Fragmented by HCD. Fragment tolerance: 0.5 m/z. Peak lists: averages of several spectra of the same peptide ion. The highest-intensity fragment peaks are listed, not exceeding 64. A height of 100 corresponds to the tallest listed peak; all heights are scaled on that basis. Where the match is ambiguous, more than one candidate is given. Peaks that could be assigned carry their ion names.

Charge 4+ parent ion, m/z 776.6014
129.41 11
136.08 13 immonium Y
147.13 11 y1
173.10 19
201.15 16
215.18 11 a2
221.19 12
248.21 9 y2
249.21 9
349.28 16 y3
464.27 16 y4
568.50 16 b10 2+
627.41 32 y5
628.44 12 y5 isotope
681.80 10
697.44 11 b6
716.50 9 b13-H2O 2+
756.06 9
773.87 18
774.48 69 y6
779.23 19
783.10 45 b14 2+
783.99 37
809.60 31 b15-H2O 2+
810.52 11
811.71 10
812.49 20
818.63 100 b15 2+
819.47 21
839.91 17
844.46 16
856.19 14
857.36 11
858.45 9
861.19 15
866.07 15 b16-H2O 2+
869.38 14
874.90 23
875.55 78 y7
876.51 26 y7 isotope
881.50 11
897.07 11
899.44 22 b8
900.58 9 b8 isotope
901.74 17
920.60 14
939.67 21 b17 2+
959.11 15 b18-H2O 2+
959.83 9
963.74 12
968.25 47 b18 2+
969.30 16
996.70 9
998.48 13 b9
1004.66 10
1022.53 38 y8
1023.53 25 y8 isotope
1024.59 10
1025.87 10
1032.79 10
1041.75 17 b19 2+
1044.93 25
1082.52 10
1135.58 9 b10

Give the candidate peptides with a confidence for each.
{"ELSEHTSDVHVQSDALEGM[Oxidation]FTFYDTTK": 0.99}

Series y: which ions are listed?
y1, y2, y3, y4, y5, y6, y7 and y8.

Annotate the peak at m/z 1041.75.
The m/z 1041.75 peak is b19 2+, meaning the first 19 residues (ELSEHTSDVHVQSDALEGM), charge 2+.

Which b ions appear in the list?
b6, b8, b9, b10, b14, b15, b17, b18 and b19.